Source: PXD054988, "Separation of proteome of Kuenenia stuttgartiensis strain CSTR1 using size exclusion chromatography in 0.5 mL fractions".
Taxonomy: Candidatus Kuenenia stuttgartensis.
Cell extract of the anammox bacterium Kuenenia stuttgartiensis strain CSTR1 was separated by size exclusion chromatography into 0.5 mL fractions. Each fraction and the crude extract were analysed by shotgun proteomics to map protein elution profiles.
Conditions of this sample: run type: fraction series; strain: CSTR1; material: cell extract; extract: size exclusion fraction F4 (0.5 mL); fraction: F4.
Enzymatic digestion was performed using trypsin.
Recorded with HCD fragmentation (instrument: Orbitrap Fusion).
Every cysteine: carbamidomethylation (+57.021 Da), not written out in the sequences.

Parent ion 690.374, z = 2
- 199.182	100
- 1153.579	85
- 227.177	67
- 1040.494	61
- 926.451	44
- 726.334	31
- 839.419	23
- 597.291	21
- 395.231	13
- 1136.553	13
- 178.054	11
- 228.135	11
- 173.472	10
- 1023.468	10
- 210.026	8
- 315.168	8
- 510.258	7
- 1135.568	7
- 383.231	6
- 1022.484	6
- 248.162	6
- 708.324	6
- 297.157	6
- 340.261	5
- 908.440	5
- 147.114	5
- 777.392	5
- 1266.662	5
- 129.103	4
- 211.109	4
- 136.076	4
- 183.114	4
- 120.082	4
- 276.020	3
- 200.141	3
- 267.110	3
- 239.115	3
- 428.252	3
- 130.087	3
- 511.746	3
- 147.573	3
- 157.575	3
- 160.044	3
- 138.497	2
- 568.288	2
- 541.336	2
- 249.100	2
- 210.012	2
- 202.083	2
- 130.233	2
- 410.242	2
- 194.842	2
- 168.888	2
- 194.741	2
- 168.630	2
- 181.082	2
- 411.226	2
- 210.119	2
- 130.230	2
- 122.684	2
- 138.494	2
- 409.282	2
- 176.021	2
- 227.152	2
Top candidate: LILNSLESDFTK, confident
Mods: none
Molecular formula: C62H102N14O21
Share of listed intensity explained: 84%
Backbone bonds with an ion: 11 of 11
Source protein: DNA-directed RNA polymerase subunit beta (rpoB, Q1Q128)
Protein positions: 276-287
Species: Kuenenia stuttgartiensis
Termini: one end was not made by the enzyme
Order not shown by the fragments: none
Assignments: 120.082 = F immonium, 129.103 = y1-H2O, 130.087 = y1-NH3, 147.114 = y1, 199.182 = a2, 200.141 = internal LN-CO, 202.083 = internal NS, 227.177 = b2, 228.135 = internal LN, 248.162 = y2, 297.157 = internal LNS-H2O, 315.168 = internal LNS, 340.261 = b3, 395.231 = y3, 428.252 = internal ILNS, 510.258 = y4, 511.746 = y9-H2O(2+), 541.336 = b5, 568.288 = y10-H2O(2+), 597.291 = y5, 708.324 = y6-H2O, 726.334 = y6, 839.419 = y7, 908.440 = y8-H2O, 926.451 = y8, 1022.484 = y9-H2O, 1023.468 = y9-NH3, 1040.494 = y9, 1135.568 = y10-H2O, 1136.553 = y10-NH3, 1153.579 = y10, 1266.662 = y11